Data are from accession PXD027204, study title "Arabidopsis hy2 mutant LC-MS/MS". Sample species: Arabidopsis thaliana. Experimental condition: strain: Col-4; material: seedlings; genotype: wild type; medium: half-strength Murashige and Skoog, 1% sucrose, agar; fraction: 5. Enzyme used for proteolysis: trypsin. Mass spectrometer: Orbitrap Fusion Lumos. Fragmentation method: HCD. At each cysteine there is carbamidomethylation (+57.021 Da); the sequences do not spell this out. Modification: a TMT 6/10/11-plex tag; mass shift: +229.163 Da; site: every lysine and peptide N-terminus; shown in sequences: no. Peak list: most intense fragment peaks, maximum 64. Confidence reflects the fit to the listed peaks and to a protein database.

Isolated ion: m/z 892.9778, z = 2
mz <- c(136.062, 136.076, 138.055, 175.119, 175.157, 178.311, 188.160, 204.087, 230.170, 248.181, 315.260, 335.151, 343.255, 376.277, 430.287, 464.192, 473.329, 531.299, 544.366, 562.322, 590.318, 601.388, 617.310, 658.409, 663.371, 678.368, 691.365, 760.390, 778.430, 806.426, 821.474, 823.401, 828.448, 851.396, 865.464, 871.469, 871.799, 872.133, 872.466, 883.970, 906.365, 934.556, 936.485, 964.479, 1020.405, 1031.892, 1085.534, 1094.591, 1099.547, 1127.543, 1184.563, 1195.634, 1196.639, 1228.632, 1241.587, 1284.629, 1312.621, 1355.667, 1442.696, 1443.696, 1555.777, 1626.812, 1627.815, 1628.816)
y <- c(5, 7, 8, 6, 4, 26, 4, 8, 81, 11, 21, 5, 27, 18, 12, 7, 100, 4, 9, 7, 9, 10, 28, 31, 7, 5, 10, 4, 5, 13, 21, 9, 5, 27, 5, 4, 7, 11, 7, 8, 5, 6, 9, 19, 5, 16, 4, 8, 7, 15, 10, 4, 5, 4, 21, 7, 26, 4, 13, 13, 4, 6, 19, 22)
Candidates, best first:
1) ISCTCLYGGAPK	high
PTMs: only the fixed ones
Chemical formula: C72[13C]8H131N17[15N]2O22S2
Mass error: +2.5 ppm
Cleavages seen: 11 of 11
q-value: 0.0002
Annotation: 136.076 immonium Y | 230.170 cleaved tag | 315.260 a1 | 343.255 b1 | 376.277 y1 | 430.287 b2 | 473.329 y2 | 544.366 y3 | 562.322 a3 | 590.318 b3 | 601.388 y4 | 658.409 y5 | 663.371 a4 | 691.365 b4 | 821.474 y6 | 823.401 a5 | 851.396 b5 | 883.970 precursor-H2O++ | 934.556 y7 | 936.485 a6 | 964.479 b6 | 1094.591 y8 | 1099.547 a7 | 1127.543 b7 | 1184.563 b8 | 1195.634 y9 | 1196.639 y9 isotope | 1241.587 b9 | 1284.629 a10 | 1312.621 b10 | 1355.667 y10 | 1442.696 y11 | 1443.696 y11 isotope